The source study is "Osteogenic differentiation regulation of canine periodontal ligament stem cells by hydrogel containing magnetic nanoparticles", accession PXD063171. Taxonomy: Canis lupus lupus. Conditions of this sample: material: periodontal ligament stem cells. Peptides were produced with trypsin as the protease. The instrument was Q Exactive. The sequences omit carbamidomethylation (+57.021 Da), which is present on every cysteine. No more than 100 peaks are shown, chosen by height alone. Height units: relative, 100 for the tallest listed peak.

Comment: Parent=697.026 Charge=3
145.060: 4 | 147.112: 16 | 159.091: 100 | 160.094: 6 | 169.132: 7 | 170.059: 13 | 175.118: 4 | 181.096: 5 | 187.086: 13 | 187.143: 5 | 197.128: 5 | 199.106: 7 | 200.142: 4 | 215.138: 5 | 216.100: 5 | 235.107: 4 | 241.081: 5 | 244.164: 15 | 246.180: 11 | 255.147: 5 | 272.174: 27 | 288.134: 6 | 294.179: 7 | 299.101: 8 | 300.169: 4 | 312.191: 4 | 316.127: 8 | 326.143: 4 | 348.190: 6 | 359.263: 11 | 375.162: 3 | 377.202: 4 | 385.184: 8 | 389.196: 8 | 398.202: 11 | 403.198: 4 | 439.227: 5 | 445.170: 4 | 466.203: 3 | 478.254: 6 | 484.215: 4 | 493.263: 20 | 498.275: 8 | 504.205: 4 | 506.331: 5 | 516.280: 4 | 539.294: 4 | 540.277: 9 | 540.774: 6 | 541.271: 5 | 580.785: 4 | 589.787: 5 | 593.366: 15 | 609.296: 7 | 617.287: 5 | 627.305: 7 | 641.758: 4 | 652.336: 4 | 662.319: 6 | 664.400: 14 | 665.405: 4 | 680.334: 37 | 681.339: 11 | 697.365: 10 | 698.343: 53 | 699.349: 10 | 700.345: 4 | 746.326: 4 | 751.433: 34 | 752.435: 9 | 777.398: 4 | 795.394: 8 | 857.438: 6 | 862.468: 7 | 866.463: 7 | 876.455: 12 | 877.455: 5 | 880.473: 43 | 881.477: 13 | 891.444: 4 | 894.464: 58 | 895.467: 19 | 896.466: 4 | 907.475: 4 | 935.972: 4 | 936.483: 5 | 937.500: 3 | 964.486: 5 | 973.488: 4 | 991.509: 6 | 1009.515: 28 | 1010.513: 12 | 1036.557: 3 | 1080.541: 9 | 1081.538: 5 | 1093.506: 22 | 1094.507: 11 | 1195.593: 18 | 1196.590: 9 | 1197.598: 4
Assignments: 147.112 y1, 246.180 y2, 359.263 y3, 506.331 y4, 593.366 y5, 664.400 y6, 751.433 y7, 880.473 y8, 1009.515 y9, 1195.593 y10, 215.138 b2, 439.227 b4, 540.277 b5, 627.305 b6, 795.394 b8, 398.202 b8++, 894.464 b9, 1080.541 b10, 862.468 y8-H2O, 991.509 y9-H2O, 589.787 y10-NH3++, 197.128 b2-H2O, 609.296 b6-H2O, 680.334 b7-H2O, 389.196 b8-H2O++, 876.455 b9-H2O, 187.143 a2, 866.463 a9, 235.107 int(SF), 288.134 int(WE-CO), 316.127 int(WE), 326.143 int(SHT), 348.190 int(SFL), 445.170 int(WEE), 159.091 immonium W, 160.094 immonium W M+1, 665.405 y6 M+1, 681.339 b7-H2O M+1, 752.435 y7 M+1, 877.455 b9-H2O M+1, 881.477 y8 M+1, 895.467 b9 M+1, 896.466 b9 M+2, 1010.513 y9 M+1, 1081.538 b10 M+1, 1196.590 y10 M+1, 1197.598 y10 M+2
Peptide call: TLSHTSAPVWEESASFLVK [0.99]
Mods: none
Calculated monoisotopic mass: 2088.0528 Da
Intensity explained: 62%
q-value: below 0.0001
Observed mass: 2088.056 Da
Order not fixed by the main ion series: T1-L2, S3-H4, A7-P8